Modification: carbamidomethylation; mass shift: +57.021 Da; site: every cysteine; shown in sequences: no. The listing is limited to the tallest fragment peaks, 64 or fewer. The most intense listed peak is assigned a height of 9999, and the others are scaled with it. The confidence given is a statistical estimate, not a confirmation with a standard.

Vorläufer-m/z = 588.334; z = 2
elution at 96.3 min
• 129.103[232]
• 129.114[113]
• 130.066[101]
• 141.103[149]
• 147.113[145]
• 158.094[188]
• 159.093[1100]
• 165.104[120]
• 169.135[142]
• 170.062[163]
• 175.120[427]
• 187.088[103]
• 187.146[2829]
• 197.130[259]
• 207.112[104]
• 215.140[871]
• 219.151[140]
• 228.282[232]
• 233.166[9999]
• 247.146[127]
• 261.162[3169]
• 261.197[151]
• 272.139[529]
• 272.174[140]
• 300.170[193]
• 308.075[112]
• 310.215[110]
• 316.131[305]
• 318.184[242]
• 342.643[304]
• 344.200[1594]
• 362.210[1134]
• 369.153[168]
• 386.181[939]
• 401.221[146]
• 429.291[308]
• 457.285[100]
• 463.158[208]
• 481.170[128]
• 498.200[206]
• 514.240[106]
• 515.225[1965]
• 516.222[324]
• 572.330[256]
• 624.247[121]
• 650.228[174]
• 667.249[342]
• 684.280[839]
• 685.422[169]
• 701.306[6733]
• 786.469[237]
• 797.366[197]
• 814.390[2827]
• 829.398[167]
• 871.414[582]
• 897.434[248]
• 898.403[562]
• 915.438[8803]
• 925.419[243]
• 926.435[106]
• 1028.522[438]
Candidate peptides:
1) LFETLFIHR - 0.95
Mods: none
Molecular formula: C57H86N14O13
Calculated mass: 1174.6499 Da
Matched intensity: 30%
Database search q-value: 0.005
Species: Bombyx mori
Fragment assignments:
ion	m/z
y_1+	175.120
y_4+	572.330
y_5+	685.422
y_6+	786.469
b_2+	261.162
y_1-NH3+	158.094
a_2+	233.166
a_3+	362.210
immonium R	129.114

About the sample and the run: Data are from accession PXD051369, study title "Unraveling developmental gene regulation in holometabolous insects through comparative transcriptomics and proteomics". The sample under study is from Bombyx mori. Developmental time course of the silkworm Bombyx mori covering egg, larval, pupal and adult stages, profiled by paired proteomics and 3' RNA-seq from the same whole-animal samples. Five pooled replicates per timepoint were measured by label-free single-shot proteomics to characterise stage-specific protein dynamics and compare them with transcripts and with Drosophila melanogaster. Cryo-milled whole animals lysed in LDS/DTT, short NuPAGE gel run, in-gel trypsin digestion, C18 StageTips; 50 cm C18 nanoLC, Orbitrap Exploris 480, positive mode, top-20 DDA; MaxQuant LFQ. Sample details: material: whole animal; time: egg, freshly laid (white); stage: egg. The enzyme used for digestion was trypsin. Which instrument and fragmentation? Orbitrap Exploris 480 and HCD.